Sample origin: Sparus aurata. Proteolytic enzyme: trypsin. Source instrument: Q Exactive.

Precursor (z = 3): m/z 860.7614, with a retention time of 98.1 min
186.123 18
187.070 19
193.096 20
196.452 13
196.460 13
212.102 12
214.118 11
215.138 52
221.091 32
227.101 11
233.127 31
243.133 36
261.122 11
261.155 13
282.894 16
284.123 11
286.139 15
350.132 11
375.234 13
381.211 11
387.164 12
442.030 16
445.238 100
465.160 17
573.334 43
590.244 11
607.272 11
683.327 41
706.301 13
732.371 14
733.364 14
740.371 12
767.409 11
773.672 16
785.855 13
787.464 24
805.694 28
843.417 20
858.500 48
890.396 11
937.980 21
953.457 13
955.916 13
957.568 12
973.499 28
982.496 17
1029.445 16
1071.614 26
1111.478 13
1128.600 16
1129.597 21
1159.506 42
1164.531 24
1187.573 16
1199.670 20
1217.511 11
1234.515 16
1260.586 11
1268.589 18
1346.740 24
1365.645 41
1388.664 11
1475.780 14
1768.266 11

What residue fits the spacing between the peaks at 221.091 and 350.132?
The residue matching the gap of 129.041 is glutamate (E), residue mass 129.043.

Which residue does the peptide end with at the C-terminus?
That is lysine (K).

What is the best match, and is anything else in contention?
- YGEDGLAGENVEFQNVATLKPSNK (very strong, 99%)

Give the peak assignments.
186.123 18 none
187.070 19 none
193.096 20 a2
196.452 13 none
196.460 13 none
212.102 12 none
214.118 11 y4-H2O(2+)
215.138 52 none
221.091 32 b2
227.101 11 none
233.127 31 none
243.133 36 none
261.122 11 none
261.155 13 y2
282.894 16 none
284.123 11 none
286.139 15 int DGL
350.132 11 b3
375.234 13 none
381.211 11 none
387.164 12 none
442.030 16 none
445.238 100 y4
465.160 17 b4
573.334 43 y5
590.244 11 none
607.272 11 none
683.327 41 none
706.301 13 b7
732.371 14 none
733.364 14 none
740.371 12 none
767.409 11 none
773.672 16 none
785.855 13 none
787.464 24 y7
805.694 28 none
843.417 20 none
858.500 48 y8
890.396 11 none
937.980 21 y17(2+)
953.457 13 none
955.916 13 none
957.568 12 y9
973.499 28 y18(2+)
982.496 17 none
1029.445 16 none
1071.614 26 y10
1111.478 13 none
1128.600 16 none
1129.597 21 none
1159.506 42 none
1164.531 24 none
1187.573 16 none
1199.670 20 y11
1217.511 11 none
1234.515 16 b12
1260.586 11 none
1268.589 18 none
1346.740 24 y12
1365.645 41 none
1388.664 11 none
1475.780 14 y13
1768.266 11 none

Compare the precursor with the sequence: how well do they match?
Expected m/z 860.7574; deviation +4.7 ppm.